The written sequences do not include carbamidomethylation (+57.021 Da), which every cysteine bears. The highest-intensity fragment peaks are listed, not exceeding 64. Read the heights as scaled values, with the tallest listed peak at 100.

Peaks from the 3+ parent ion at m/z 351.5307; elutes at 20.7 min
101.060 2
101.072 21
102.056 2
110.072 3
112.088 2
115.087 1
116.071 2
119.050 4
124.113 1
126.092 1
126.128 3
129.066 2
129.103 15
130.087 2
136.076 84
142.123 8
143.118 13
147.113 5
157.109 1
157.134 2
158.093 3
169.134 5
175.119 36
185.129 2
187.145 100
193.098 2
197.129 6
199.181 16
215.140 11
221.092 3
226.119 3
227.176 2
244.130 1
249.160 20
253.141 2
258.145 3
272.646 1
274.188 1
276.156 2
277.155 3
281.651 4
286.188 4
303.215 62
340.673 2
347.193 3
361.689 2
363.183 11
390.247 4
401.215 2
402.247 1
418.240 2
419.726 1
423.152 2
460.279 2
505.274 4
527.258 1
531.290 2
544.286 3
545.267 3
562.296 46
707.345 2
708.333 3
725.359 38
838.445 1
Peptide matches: {"TLIYGN[+0.9840]SKR": "99%"}
Modifications: deamidation on N6
Molecular formula: C46H77N13O15
Precursor error: +3.9 ppm
Cleavages seen: 7 of 8
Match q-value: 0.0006
Protein: Immmunoglobulin lambda light chain variable region (IGL, A0A0A1E966)
Observed mass: 1051.570 Da
Stretches of unproven order: T1-L2
Peaks accounted for: 175.12 = y1, 303.22 = y2, 390.25 = y3, 505.27 = y4, 253.14 = y4++, 562.30 = y5, 281.65 = y5++, 725.36 = y6, 363.18 = y6++, 838.45 = y7, 419.73 = y7++, 215.14 = b2, 157.11 = y1-H2O, 158.09 = y1-NH3, 286.19 = y2-NH3, 544.29 = y5-H2O, 545.27 = y5-NH3, 272.65 = y5-H2O++, 707.35 = y6-H2O, 708.33 = y6-NH3, 197.13 = b2-H2O, 187.15 = a2, 193.10 = YG-CO internal, 199.18 = LI-CO internal, 221.09 = YG internal, 227.18 = LI internal, 249.16 = IY-CO internal, 277.16 = IY internal, 423.15 = YGN[+0.9840]S internal, 112.09 = imm R-NH3, 136.08 = imm Y

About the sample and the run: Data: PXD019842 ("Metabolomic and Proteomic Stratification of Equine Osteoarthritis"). Sample source (organism): Equus caballus. Recorded for this sample: material: synovial fluid; extract: native (no depletion). Enzyme used for proteolysis: trypsin. Note that the instrument was Q Exactive.